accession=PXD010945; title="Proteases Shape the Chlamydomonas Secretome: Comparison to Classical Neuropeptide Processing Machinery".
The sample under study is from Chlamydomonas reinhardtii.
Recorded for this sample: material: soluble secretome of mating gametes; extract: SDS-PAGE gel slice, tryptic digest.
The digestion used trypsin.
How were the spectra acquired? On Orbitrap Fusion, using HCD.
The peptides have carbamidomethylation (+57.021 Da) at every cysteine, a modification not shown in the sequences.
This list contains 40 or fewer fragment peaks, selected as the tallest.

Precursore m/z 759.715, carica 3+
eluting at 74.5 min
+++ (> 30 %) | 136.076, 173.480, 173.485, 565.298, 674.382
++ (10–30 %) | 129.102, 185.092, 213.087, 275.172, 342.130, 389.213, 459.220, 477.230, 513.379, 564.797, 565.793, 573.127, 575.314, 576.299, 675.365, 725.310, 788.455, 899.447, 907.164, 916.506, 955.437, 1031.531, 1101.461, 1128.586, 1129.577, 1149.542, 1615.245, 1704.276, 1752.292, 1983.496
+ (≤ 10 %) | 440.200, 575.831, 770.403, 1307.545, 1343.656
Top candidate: LKEDNGLEYSPDEIVVSNGAK
Certainty: 90%
Modifications: none
Elemental formula: C98H157N25O37
Theoretical neutral mass: 2276.1172 Da
Intensity explained: 42%
Bonds covered: 9 of 20
From protein: Aminotransferase class I/classII large domain-containing protein (CHLRE_02g147302v5, A0A2K3E3U1)
Position in protein: 94-114
Taxon: Chlamydomonas reinhardtii
Observed mass: 2276.123 Da
Order not shown by the fragments: L1-L7, Y9-S10, E13-I14, V16-S17, G19-K21
Fragment annotation:
mz,ion
129.102,y_1-H2O
136.076,immonium Y
275.172,y_3
342.130,int PDE
389.213,y_4
459.220,y_5-NH3
564.797,y_11 2+
575.314,y_6
674.382,y_7
770.403,b_7
899.447,b_8
916.506,y_9
1031.531,y_10
1128.586,y_11
1149.542,b_10